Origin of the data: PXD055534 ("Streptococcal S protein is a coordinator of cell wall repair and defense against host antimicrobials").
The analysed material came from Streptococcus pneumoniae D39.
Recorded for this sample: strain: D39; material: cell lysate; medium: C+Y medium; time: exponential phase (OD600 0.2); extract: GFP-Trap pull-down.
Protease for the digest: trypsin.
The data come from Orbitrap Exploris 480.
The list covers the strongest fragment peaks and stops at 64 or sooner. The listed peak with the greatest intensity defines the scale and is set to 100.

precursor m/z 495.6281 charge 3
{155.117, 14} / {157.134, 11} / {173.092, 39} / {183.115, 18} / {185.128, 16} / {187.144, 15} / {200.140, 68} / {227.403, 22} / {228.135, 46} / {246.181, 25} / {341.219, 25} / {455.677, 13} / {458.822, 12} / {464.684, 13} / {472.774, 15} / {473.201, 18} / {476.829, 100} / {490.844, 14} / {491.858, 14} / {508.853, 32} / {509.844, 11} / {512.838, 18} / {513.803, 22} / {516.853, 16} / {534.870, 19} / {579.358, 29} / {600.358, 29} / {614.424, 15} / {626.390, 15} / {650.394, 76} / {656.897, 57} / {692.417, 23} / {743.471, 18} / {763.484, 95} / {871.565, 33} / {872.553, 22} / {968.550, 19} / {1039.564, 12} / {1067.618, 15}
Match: TALDNVKEGLVVVK
Assignment confidence: 0.99
Modified residues: none; Calculated monoisotopic mass: 1483.8610 Da; Precursor mass error: +1.0 ppm; Intensity explained: 22%; Bond coverage: 7 of 13; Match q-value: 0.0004; Neutral mass: 1483.862 Da; Order taken from the database: D4-V6, G9-V12, V13-K14
Fragment matches: y2 at 246.18; y6 at 614.42; y7 at 743.47; y8 at 871.57; y11 2+ at 600.36; y12 2+ at 656.90; y13 2+ at 692.42; b2 at 173.09